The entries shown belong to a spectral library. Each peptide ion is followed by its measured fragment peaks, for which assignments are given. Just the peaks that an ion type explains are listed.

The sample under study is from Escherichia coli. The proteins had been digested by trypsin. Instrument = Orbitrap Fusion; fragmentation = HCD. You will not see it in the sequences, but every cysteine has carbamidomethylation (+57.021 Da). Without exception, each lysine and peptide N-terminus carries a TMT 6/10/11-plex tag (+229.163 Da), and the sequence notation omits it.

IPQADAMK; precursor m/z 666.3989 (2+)
315.265 85 a1
343.260 100 b1
376.282 59 y1
507.322 13 y2
578.359 37 y3
657.894 14 p-NH3^2
693.386 12 y4
764.423 18 y5
989.535 55 y7
Confidence in the match: very strong

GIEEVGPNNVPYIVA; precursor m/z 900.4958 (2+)
136.075 7 Y immonium
185.164 8 int. IV-CO
212.103 9 int. PN
213.159 7 int. IV
233.128 71 int. PY-CO
261.123 100 int. PY
269.124 6 int. GPN
287.198 6 b1
326.145 12 int. PNN
372.287 7 a2
374.207 37 int. PYI
383.167 9 int. GPNN
400.282 12 b2
473.275 6 int. VPYI
529.324 24 b3
630.371 15 a4
658.366 82 b4
729.440 20 a5
739.424 9 b5-H2O
757.434 80 b5
796.445 13 b6-H2O
814.456 65 b6
1025.551 19 b8
1111.598 15 a9
1122.567 6 b9-NH3
1139.593 58 b9
1210.667 13 a10
1238.662 23 b10
Confidence in the match: very strong

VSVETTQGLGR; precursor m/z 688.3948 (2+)
158.092 15 y1-NH3
175.119 27 y1
215.114 14 y2-NH3
329.245 47 b1
385.219 8 y4-NH3
402.246 11 y4
416.277 28 b2
487.350 9 a3
515.345 20 b3
616.393 7 a4
631.352 10 y6
644.388 40 b4
679.388 28 p-H2O^2
727.425 9 b5-H2O
732.399 33 y7
745.435 23 b5
828.473 9 b6-H2O
846.482 17 b6
861.442 20 y8
960.510 19 y9
974.541 13 b7
1031.562 34 b8
1047.542 100 y10
1144.645 7 b9
Confidence in the match: very strong

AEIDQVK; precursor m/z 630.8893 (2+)
273.218 19 a1
301.213 27 b1
376.282 61 y1
402.261 18 a2
430.256 63 b2
475.350 23 y2
515.345 10 a3
543.340 19 b3
586.383 19 y3-NH3
603.409 65 y3
621.883 14 p-H2O^2
622.376 15 p-NH3^2
658.367 100 b4
718.436 31 y4
758.431 9 a5
786.426 50 b5
831.520 24 y5
857.499 9 a6
885.494 31 b6
960.563 23 y6
Confidence in the match: very strong